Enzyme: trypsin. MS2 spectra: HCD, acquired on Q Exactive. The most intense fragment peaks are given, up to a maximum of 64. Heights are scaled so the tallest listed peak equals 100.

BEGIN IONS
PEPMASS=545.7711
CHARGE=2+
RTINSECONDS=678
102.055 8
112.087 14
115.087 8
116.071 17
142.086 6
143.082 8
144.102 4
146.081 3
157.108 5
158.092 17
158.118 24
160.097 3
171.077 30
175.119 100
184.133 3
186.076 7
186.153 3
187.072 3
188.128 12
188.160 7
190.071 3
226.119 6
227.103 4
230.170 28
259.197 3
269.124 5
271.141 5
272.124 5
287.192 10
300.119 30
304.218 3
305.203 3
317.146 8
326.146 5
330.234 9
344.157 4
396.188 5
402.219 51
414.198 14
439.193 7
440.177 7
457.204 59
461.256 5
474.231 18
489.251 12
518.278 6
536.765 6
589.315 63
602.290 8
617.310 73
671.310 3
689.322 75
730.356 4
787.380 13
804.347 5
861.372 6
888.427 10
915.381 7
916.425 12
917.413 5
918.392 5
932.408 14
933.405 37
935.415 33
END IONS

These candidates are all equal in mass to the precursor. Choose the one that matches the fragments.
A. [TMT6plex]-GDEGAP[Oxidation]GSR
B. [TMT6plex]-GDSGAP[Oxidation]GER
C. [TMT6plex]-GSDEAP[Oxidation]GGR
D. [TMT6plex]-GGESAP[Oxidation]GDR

Pick B, [TMT6plex]-GDSGAP[Oxidation]GER. For the b and y ions, the match counts are 6 for A, 12 for B, 7 for C and 4 for D.

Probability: 90%
Peak identities:
175.119: y1
689.322: y7
617.310: b5
589.315: a5
457.204: y4-NH3
402.219: b2
300.119: P[Oxidation]GE internal
171.077: P[Oxidation]G internal
230.170: tag ion
474.231: y4
158.092: y1-NH3
112.087: imm(R-NH3)
787.380: b7
916.425: b8
489.251: b3
287.192: b1
888.427: a8
143.082: P[Oxidation]G-CO internal
102.055: imm(E)
602.290: y6
536.765: precursor-H2O 2+
461.256: a3
157.108: y1-H2O
804.347: y8
344.157: y3-NH3
730.356: b6
259.197: a1
671.310: y7-H2O
187.072: GE internal